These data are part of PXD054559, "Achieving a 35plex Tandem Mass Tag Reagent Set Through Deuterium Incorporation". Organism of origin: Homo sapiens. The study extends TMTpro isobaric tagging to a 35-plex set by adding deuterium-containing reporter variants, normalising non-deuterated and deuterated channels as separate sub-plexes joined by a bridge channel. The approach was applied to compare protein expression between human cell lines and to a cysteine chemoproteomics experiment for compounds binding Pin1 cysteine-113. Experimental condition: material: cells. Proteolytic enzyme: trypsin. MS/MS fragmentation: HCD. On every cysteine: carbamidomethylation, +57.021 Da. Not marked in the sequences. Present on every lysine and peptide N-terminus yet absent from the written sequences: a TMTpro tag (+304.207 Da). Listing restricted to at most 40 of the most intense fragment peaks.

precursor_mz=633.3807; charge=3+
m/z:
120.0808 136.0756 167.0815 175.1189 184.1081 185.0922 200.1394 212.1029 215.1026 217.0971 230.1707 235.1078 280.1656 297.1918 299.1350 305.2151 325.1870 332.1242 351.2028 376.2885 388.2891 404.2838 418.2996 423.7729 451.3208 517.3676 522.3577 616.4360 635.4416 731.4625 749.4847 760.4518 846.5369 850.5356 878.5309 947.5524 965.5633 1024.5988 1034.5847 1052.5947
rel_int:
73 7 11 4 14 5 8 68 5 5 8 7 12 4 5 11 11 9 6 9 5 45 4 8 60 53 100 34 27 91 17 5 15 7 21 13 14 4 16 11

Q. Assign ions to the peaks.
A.
451.32  y1+
522.36  y2+
635.44  y3+
749.48  y4+
846.54  y5+
423.77  y5++
404.28  b1+
517.37  b2+
616.44  b3+
731.46  b4+
878.53  b5+
965.56  b6+
1052.59  b7+
947.55  b6-H2O+
1034.58  b7-H2O+
376.29  a1+
850.54  a5+
1024.60  a7+
167.08  internal SP-H2O
184.11  internal PN-CO
185.09  internal SP
212.10  internal PN
215.10  internal VD
217.10  internal FS-H2O
235.11  internal FS
299.14  internal SPN
325.19  internal PNI
120.08  imm. F
305.22  cleaved tag

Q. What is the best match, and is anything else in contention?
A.
- VIVDFSSPNIAK (99%)

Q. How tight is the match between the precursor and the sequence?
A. The expected m/z is 633.3796, making the error +1.7 ppm.

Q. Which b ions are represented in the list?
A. b1, b2, b3, b4, b5, b6 and b7.

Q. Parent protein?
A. Arginine--tRNA ligase, cytoplasmic (RARS1, P54136), residues 194 to 205.

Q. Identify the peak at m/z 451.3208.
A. m/z 451.3208, ion y1+, the last residue (K), charge 1+.